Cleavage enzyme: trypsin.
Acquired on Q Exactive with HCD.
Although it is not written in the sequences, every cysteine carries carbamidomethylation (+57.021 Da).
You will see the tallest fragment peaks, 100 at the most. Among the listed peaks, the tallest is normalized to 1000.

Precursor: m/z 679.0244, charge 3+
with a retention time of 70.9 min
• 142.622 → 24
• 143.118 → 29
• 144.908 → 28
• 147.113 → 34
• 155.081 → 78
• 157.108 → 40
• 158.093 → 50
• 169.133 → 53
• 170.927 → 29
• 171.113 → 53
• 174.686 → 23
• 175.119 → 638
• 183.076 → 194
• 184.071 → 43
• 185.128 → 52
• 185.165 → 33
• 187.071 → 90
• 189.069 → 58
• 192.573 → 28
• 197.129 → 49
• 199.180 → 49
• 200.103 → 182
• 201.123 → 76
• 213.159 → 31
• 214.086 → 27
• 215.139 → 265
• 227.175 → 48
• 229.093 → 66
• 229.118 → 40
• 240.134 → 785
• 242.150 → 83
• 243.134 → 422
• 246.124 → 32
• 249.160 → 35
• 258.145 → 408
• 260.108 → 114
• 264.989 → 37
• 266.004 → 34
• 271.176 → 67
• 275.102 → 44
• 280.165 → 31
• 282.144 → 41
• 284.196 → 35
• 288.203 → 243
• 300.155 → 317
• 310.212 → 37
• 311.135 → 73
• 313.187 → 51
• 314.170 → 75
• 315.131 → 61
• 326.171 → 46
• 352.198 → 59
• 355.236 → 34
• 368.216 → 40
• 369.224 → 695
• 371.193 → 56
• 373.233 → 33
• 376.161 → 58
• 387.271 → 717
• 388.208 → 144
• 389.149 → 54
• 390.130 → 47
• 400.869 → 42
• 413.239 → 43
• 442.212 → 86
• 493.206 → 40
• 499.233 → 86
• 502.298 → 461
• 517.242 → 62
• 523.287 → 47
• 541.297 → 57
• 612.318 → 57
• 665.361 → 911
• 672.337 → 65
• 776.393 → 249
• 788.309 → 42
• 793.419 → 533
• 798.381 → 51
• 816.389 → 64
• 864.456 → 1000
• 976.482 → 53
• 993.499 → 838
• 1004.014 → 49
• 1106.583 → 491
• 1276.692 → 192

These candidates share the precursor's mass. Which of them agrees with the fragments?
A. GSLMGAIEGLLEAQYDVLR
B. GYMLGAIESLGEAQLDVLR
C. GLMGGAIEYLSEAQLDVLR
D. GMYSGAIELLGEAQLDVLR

Final answer: A, GSLMGAIEGLLEAQYDVLR.

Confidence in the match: 99%
Peak annotations: 143.118 internal GL-28; 157.108 y1-18; 158.093 y1-17; 171.113 internal GL; 175.119 y1; 185.128 internal AI; 185.165 internal VL-28; 187.071 internal EG; 189.069 internal MG; 199.180 internal LL-28; 200.103 internal AQ; 201.123 internal SL; 213.159 internal VL; 215.139 internal IE-28; 227.175 internal LL; 240.134 b3-18; 242.150 internal GAI; 243.134 internal IE; 258.145 b3; 260.108 internal MGA; 271.176 y2-17; 282.144 internal IEG-18; 284.196 internal GLL; 288.203 y2; 300.155 internal IEG; 314.170 internal AIE; 371.193 internal GAIE; 387.271 y3; 388.208 y6-18^2; 413.239 internal IEGL; 499.233 b6-18; 502.298 y4; 517.242 b6; 612.318 b7-18; 665.361 y5; 776.393 y6-17; 793.419 y6; 798.381 b9-18; 816.389 b9; 864.456 y7; 993.499 y8; 1106.583 y9; 1276.692 y11